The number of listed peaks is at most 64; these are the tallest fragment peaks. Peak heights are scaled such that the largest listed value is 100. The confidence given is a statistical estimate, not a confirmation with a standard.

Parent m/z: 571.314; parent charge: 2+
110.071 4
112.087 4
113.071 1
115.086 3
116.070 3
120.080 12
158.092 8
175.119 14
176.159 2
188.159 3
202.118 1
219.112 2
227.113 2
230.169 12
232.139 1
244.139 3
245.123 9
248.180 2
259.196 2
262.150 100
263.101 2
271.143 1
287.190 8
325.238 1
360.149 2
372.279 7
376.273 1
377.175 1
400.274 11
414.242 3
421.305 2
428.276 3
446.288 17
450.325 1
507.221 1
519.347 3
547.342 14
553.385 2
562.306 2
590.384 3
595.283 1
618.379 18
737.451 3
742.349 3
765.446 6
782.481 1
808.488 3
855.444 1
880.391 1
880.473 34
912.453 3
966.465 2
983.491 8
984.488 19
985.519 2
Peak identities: 175.119 y1+ +R, 262.150 y2+ +S, 377.175 y3+ +D, 595.283 y5+ +AF, 742.349 y6+ +F, 287.190 b1+ +[TMT6plex]-G, 400.274 b2+ +L, 547.342 b3+ +F, 618.379 b4+ +A, 765.446 b5+ +F, 880.473 b6+ +D, 158.092 y1-NH3+, 244.139 y2-H2O+, 245.123 y2-NH3+, 360.149 y3-NH3+, 507.221 y4-NH3+, 259.196 a1+, 372.279 a2+, 519.347 a3+, 590.384 a4+, 737.451 a5+, 562.306 precursor-H2O++, 219.112 FA internal, 263.101 FD internal, 112.087 imm. R-NH3, 120.080 imm. F, 230.169 tag ion
Shortlist: {"[TMT6plex]-GLFAFDSR": "99%"}
Share of listed intensity explained: 75%; Backbone bonds with an ion: 7 of 7; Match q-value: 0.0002; Protein match: Activating signal cointegrator 1 complex subunit 3 (NEMVEDRAFT_v1g88887, A7RPC5); Order not shown by the fragments: none

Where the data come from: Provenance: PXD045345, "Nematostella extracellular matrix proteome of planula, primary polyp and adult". Material from Nematostella vectensis was analysed. Experimental condition: material: decellularized mesoglea (extracellular matrix). The protease used was trypsin. Spectra from Q Exactive.